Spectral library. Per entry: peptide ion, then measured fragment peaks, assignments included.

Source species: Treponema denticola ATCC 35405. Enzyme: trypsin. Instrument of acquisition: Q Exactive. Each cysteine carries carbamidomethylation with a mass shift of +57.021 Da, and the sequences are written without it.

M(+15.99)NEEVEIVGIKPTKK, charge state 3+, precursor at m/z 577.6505
129.1022 751 y(1)-H2O,
130.0861 195 y(1)-NH3,
132.1016 132,
147.1128 175 y(1),
153.0654 92,
171.0763 150,
181.0601 87,
183.1128 262,
189.0869 257,
198.0873 83 b(2)-CH4SO,
199.0713 98,
201.1233 697,
211.1075 220,
215.1391 78,
217.0636 151,
217.0819 999,
229.1179 450,
245.0588 74 b(2)-NH3,
247.1291 221,
259.0924 87,
262.0857 132 b(2),
275.2079 90 y(2),
310.1028 75,
312.1552 187,
313.1587 207,
327.2018 270 int(KPT),
331.1690 96,
340.1501 90 int(EEV-H2O),
348.1760 105,
349.1794 209,
358.1606 77 int(EEV),
364.1681 131,
391.1273 77 b(3),
410.1739 166,
455.2978 186 y(4)-H2O,
473.3079 457 y(4),
601.4033 154 y(5),
667.2547 76,
771.5087 385 y(7),
870.5762 237 y(8)
Est. probability: 0.99

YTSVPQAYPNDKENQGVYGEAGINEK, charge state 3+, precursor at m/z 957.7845
129.1021 146 y(1)-H2O,
136.0755 857 imm. Y,
138.0548 105,
147.1126 93 y(1),
159.1128 150,
192.1017 224,
198.1234 122 int(PQ-CO),
212.1025 66 int(PN),
226.1183 694 int(PQ),
237.1230 295 a(2),
244.0927 71 int(EN),
247.1074 416 b(2)-H2O,
258.1446 98 y(2)-H2O,
265.1180 352 b(2),
276.1552 79 y(2),
297.1553 800 int(PQA),
316.1288 761,
327.1301 117 int(PND),
334.1394 999 b(3)-H2O,
352.1499 99 b(3),
373.1720 170 y(3)-NH3,
390.1981 388 y(3),
405.2137 127,
423.2242 102,
432.2240 257,
433.2095 123 b(4)-H2O,
455.2239 116 int(PNDK),
460.2195 275 int(PQAY),
503.2834 65 y(4),
560.3038 244 y(5),
631.3411 253 y(6),
817.4038 284 y(8),
826.3661 70,
972.9508 70 y(18)-NH3++,
980.4673 340 y(9),
1136.5592 165 y(11),
1145.5216 73,
1211.0706 87 y(22)++,
1378.6534 72 y(13),
1961.9224 124 y(18)
Est. probability: 0.99

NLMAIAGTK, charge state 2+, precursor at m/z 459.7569
129.1022 192 y(1)-H2O,
130.0862 103 y(1)-NH3,
131.0814 58 int(GT-CO),
136.0755 54,
138.0912 52,
141.1023 139,
147.1128 197 y(1),
155.1180 263,
157.1334 74 int(AI-CO),
159.0764 45 int(GT),
169.1334 84,
175.0899 57 int(MA-CO),
175.1188 60,
183.1128 314,
185.1285 107 int(AI),
200.1393 999 a(2),
203.0845 168 int(MA),
217.1366 39,
228.1345 164 b(2),
230.1133 37 int(AGT),
230.1502 59 y(2)-H2O,
248.1606 124 y(2),
273.1268 44,
287.1710 59 y(3)-H2O,
300.1364 47,
305.1818 280 y(3),
316.1687 123 int(LMA),
325.1210 49,
326.1531 52,
331.1422 37,
342.1485 39 b(3)-NH3,
358.2096 85 y(4)-H2O,
359.1744 56 b(3),
376.2190 413 y(4),
489.3036 134 y(5),
560.3401 267 y(6),
673.3719 32 y(7)-H2O,
674.3787 39,
691.3804 254 y(7),
814.4501 45
Est. probability: 0.99

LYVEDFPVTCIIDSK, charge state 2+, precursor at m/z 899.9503
120.0808 609 imm. F,
129.1022 204 y(1)-H2O,
136.0756 838 imm. Y,
141.1022 154,
147.1128 148 y(1),
169.0972 213,
173.1284 153 int(VT-CO),
186.1235 312,
197.1284 143 int(PV),
201.1231 229 int(VT),
214.1184 136,
229.1179 162 int(VE),
234.1446 184 y(2),
235.1440 185,
243.1331 128,
249.1595 999 a(2),
251.1211 128,
262.0853 143 int(TC),
270.1443 143,
277.1544 786 b(2),
298.1393 163,
298.1758 146 int(PVT),
342.1758 177,
344.1452 263 int(VED),
349.1711 148 y(3),
375.1698 139 int(TCI),
381.1761 156,
399.1875 141,
413.2141 137,
458.2068 201 int(PVTC),
462.2556 158 y(4),
571.2913 209 int(PVTCI),
588.3301 142,
764.8909 158,
799.4002 123,
836.4173 210 y(7),
845.4637 202,
1017.5103 215,
1032.5385 379 y(9),
1528.7767 182
Est. probability: 0.99

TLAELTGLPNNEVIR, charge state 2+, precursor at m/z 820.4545
120.0808 110,
129.1022 58,
173.1284 227,
175.1189 246 y(1),
185.1285 78 int(LA),
187.1440 616 a(2),
197.1284 76 b(2)-H2O,
201.0868 246 int(AE),
201.1232 333,
215.1388 595 b(2),
230.1133 125,
233.1646 163,
254.1494 63 int(LTG-H2O),
261.1594 152,
268.1655 67 b(3)-H2O,
272.1599 54 int(LTG),
286.1758 251 b(3),
288.2025 58 y(2),
314.1705 157 int(LAE),
314.2072 185,
326.1712 56,
387.2712 89 y(3),
397.2083 110 b(4)-H2O,
415.2186 171 b(4),
455.1876 102 int(PNNE),
461.2761 58,
554.2557 78 int(PNNEV),
787.4052 83,
824.4254 80 y(7)-NH3,
841.4518 999 y(7),
902.4315 86,
954.5363 110 y(8),
1001.5001 119,
1011.5575 449 y(9),
1065.4993 55,
1112.6045 451 y(10),
1114.5834 54,
1225.6897 172 y(11),
1354.7316 70 y(12),
1425.7678 83 y(13)
Est. probability: 0.99